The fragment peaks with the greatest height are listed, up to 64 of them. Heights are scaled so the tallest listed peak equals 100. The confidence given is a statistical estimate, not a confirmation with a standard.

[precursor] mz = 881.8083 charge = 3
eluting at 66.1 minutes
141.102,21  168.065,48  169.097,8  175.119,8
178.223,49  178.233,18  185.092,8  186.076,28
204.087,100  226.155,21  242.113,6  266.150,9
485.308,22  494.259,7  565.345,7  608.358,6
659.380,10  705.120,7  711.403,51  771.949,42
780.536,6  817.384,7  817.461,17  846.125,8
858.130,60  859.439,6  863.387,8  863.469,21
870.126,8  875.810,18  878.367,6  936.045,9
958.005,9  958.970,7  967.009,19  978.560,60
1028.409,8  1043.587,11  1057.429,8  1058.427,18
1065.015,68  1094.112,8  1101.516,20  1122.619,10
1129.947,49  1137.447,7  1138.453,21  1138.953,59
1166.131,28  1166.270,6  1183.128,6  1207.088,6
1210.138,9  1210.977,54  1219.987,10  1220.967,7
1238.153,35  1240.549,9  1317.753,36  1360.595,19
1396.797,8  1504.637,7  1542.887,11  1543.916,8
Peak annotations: 485.31 = y5; 711.40 = y7 +PE; 978.56 = y10 +PAV; 1317.75 = y13 +PNK; 659.38 = y13++; 1542.89 = y15 +PK; 771.95 = y15++; 936.05 = y19++; 1043.59 = y21++ +SQ; 1094.11 = y22++ +T; 1122.62 = y23++ +G; 1166.13 = y24++ +S; 1238.15 = y26++ +GS; 858.13 = y27+++ +P; 169.10 = b2 +AP; 1101.52 = b13; 967.01 = b21++; 958.01 = b21-H2O++; 141.10 = a2; 875.81 = prec-H2O+++; 242.11 = internal-PGS; 494.26 = internal-PAVPE; 565.35 = internal-PKPNK
Rank 1: APGSSGTSQGSLAPKPNKPAVPEGPIAK
Confidence in the match: strong, 90%
Chemical formula: C115H191N33O38
Precursor mass error: +0.1 ppm
Share of listed intensity explained: 39%
Bonds covered: 12 of 27
From protein: Retinoic acid-induced protein 1 (Rai1, Q61818)
Residues: 944-971
Measured neutral mass: 2642.403 Da
Residues whose order the peaks leave open: G3-S4, S8-Q9, G10-A13, P14-K15, P16-K18, P19-V21, P22-E23, G24-K28

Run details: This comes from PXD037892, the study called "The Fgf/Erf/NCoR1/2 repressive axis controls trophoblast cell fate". The sample material stems from Mus musculus. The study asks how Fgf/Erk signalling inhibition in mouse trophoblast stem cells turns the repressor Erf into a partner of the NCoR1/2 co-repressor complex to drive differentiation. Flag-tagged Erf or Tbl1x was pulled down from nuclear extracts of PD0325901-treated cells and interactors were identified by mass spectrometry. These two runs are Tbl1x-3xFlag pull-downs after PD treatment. Experimental condition: strain: TSGFP trophoblast stem cell line; material: trophoblast stem cells; genotype: Tbl1x-3xFlag overexpression; treatment: PD0325901; dose: 3 µM; extract: anti-FLAG co-immunoprecipitation of nuclear extract, on-bead digest; method: Orbitrap Fusion Lumos. Peptides were produced with trypsin as the protease. Tandem mass spectra were obtained by HCD.